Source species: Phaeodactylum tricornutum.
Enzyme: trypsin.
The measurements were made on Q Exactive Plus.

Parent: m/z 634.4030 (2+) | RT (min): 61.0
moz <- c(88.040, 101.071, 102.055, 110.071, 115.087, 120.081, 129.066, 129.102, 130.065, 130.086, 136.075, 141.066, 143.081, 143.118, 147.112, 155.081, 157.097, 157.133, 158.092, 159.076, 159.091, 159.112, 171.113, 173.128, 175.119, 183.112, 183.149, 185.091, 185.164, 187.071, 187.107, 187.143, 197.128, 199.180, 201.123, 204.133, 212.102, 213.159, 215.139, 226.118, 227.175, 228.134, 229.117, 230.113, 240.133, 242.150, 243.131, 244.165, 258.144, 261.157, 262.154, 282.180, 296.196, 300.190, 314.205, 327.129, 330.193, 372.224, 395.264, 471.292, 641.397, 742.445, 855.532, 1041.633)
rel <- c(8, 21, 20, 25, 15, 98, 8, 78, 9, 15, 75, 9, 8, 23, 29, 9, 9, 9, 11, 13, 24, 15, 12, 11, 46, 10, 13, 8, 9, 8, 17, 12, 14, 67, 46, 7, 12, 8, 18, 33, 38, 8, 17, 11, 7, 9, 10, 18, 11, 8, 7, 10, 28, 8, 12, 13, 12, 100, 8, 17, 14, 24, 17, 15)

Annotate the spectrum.
101.071 = Imm-Q, 129.102 = y1-H2O, 130.086 = y1-NH3, 147.112 = y1, 199.180 = a2, 227.175 = b2, 258.144 = y2-NH3, 282.180 = internal-LSV-H2O, 296.196 = b3-H2O, 300.190 = internal-LSV, 314.205 = b3, 372.224 = y3, 395.264 = b4-H2O, 471.292 = y4, 641.397 = y6, 742.445 = y7, 855.532 = y8, 1041.633 = y10

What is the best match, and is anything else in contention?
* LLSVLTGIVPQK - 0.99

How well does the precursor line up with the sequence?
Compared with the calculated m/z (634.4028), the error amounts to +0.3 ppm.

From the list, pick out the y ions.
y1, y3, y4, y6, y7, y8 and y10.

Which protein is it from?
Uncharacterized protein (PHATRDRAFT_10011, B7FSZ4), residues 265 to 276.

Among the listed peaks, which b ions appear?
b2 and b3.